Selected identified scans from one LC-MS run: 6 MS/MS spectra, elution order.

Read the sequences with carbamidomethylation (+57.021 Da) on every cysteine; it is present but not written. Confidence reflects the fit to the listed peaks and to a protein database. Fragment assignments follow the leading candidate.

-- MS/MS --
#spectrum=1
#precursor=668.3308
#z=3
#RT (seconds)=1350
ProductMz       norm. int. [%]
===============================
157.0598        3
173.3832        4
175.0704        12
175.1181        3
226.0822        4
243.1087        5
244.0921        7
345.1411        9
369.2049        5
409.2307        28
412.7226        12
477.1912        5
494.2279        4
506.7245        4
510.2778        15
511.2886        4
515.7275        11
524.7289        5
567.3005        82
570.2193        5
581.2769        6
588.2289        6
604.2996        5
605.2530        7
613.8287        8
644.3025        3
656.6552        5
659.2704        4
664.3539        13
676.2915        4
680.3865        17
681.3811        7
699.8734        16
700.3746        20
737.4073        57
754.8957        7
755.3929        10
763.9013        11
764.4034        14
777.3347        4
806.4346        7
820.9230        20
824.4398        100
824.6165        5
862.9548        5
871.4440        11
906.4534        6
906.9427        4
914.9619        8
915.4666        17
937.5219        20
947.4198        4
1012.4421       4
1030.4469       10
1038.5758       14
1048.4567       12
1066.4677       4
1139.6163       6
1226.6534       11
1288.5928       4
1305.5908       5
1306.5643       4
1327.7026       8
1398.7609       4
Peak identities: 157.0598 (b2-H2O), 175.0704 (b2), 175.1181 (y1), 243.1087 (internal NQ), 244.0921 (b3-H2O), 345.1411 (b4-H2O), 369.2049 (y7++), 409.2307 (y3), 412.7226 (y8++), 477.1912 (b5), 510.2778 (y4), 567.3005 (y5), 588.2289 (b6-NH3), 605.2530 (b6), 613.8287 (y12++), 659.2704 (b7-NH3), 664.3539 (y13++), 676.2915 (b7), 680.3865 (y6), 699.8734 (y14++), 700.3746 (y14++ M+1), 737.4073 (y7), 754.8957 (y15-H2O++), 755.3929 (y15-NH3++), 763.9013 (y15++), 764.4034 (y15++ M+1), 777.3347 (b8), 806.4346 (y8-H2O), 820.9230 (y16++), 824.4398 (y8), 871.4440 (y17++), 906.4534 (y18-NH3++), 914.9619 (y18++), 915.4666 (y18++ M+1), 937.5219 (y9), 1038.5758 (y10), 1048.4567 (b11-H2O), 1066.4677 (b11), 1139.6163 (y11), 1226.6534 (y12), 1305.5908 (b14-H2O), 1306.5643 (b14-NH3), 1327.7026 (y13)
Assignment: SSSTNQATSTTISGIGTPHR
Chance of being right: 99%
Alternatives: none
Modifications: none
Explained intensity: 86%
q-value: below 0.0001
Source protein: DUF4232 domain-containing protein (FEAC_09000, A0A0D8FWI2)
Taxon: Ferrimicrobium acidiphilum
Residues whose order the peaks leave open: P18-H19

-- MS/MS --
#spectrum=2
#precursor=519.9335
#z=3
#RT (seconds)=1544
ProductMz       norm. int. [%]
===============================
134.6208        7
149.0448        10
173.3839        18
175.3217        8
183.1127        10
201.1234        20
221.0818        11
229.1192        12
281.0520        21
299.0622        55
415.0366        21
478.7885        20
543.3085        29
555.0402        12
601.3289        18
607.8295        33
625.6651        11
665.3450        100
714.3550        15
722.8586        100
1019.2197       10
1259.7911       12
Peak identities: 201.1234 (a2), 229.1192 (b2), 478.7885 (y9++), 543.3085 (y10++), 607.8295 (y11++), 665.3450 (y12++), 722.8586 (y13++)
Assignment: LDDEEIASVRPASR
Chance of being right: 90%
Alternatives: none
Modifications: none
Explained intensity: 57%
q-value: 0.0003
Source protein: assimilatory sulfite reductase (ferredoxin) (cysI, A0A0D8FR12)
Taxon: Ferrimicrobium acidiphilum
Residues whose order the peaks leave open: I6-R14

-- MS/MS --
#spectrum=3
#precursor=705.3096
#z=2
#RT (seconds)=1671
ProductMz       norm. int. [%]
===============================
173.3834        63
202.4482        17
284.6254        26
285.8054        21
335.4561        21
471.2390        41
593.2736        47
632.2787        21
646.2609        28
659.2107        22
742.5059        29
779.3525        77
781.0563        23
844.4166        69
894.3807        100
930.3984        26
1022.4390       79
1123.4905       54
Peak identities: 593.2736 (y5), 632.2787 (y11-H2O++), 779.3525 (y6), 894.3807 (y7), 1022.4390 (y8), 1123.4905 (y9)
Assignment: AGGTTQDWADTMR
Chance of being right: 90%
Alternatives: none
Modifications: none
Explained intensity: 49%
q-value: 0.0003
Source protein: Methylmalonyl-CoA mutase (scpA2, A0A0D8FXC8)
Taxon: Ferrimicrobium acidiphilum
Residues whose order the peaks leave open: A1-T4, A9-R13

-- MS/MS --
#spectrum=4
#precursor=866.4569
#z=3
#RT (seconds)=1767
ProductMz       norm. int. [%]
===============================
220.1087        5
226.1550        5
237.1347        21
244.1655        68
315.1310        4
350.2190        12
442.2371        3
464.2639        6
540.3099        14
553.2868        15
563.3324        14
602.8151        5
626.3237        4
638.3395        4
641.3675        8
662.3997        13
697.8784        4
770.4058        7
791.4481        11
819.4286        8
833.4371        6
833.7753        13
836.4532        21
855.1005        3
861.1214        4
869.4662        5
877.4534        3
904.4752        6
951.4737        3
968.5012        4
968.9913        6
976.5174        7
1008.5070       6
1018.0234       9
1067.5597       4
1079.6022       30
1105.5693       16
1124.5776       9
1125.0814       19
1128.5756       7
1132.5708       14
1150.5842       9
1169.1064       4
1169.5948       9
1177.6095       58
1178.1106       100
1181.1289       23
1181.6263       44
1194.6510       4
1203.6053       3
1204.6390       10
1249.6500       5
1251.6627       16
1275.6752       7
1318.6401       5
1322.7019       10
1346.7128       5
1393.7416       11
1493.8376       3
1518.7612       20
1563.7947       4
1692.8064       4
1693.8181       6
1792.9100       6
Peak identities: 226.1550 (y2-H2O), 237.1347 (b2), 244.1655 (y2), 315.1310 (internal EGQ), 350.2190 (b3), 464.2639 (b4), 540.3099 (y10++), 553.2868 (b10++), 563.3324 (b5), 602.8151 (b11++), 638.3395 (b12++), 641.3675 (y6), 662.3997 (b6), 770.4058 (y7), 791.4481 (b7), 833.4371 (y24+++), 833.7753 (y24+++ M+1), 869.4662 (y8), 968.5012 (y19++), 976.5174 (b9), 1018.0234 (y20++), 1067.5597 (y21++), 1079.6022 (y10), 1105.5693 (b10), 1124.5776 (y22++), 1125.0814 (y22++ M+1), 1169.1064 (b23-NH3++), 1177.6095 (b23++), 1178.1106 (b23++ M+1), 1181.1289 (y23++), 1181.6263 (y23++ M+1), 1194.6510 (y11), 1204.6390 (b11), 1249.6500 (y24++), 1251.6627 (y12), 1275.6752 (b12), 1322.7019 (y13), 1346.7128 (b13), 1393.7416 (y14), 1518.7612 (b15)
Assignment: VHLNVVEGQEVAAGDPLVEGPKDPK
Chance of being right: 99%
Alternatives: none
Modifications: none
Explained intensity: 81%
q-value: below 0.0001
Source protein: DNA-directed RNA polymerase subunit beta' (rpoC, A0A0D8FX28)
Taxon: Ferrimicrobium acidiphilum
Residues whose order the peaks leave open: G8-Q9, P16-L17, G20-D23, P24-K25

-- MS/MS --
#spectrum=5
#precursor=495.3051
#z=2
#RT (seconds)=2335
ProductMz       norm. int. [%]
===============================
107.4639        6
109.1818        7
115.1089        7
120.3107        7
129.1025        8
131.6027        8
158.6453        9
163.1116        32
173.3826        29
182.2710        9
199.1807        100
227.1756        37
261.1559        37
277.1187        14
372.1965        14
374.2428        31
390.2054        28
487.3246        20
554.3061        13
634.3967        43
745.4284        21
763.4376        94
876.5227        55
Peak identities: 129.1025 (y1-H2O), 199.1807 (a2), 227.1756 (b2), 261.1559 (y2), 277.1187 (internal EF), 374.2428 (y3), 390.2054 (internal LEF), 487.3246 (y4), 634.3967 (y5), 745.4284 (y6-H2O), 763.4376 (y6), 876.5227 (y7)
Assignment: ILEFLLNK
Chance of being right: 99%
Alternatives: none
Modifications: none
Explained intensity: 78%
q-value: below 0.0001
Source protein: Histidine--tRNA ligase (hisS, A0A0D8FTV4)
Taxon: Ferrimicrobium acidiphilum
Residues whose order the peaks leave open: N7-K8

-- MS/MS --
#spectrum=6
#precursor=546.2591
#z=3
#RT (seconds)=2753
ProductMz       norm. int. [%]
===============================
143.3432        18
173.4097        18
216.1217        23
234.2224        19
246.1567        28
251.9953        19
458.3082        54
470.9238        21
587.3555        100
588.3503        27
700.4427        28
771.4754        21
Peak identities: 246.1567 (y2), 458.3082 (y4), 587.3555 (y5), 700.4427 (y6), 771.4754 (y7)
Assignment: DNQDFMDALEVIAR
Chance of being right: 90%
Alternatives: none
Modifications: none
Explained intensity: 61%
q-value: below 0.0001
Source protein: Transcription termination/antitermination protein NusA (nusA, A0A0D8FWS4)
Taxon: Ferrimicrobium acidiphilum
Residues whose order the peaks leave open: D1-D7, V11-I12, A13-R14

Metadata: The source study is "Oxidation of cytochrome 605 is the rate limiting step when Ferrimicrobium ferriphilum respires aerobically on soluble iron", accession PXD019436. Origin (species): Ferrimicrobium acidiphilum DSM 19497. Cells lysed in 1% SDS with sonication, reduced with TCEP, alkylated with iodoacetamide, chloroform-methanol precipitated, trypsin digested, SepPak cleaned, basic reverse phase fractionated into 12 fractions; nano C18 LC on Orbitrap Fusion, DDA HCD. The sample: strain: DSM 19497; material: cells. Digestion was done with trypsin. For these measurements the instrument was Orbitrap Fusion and fragmentation was done by HCD.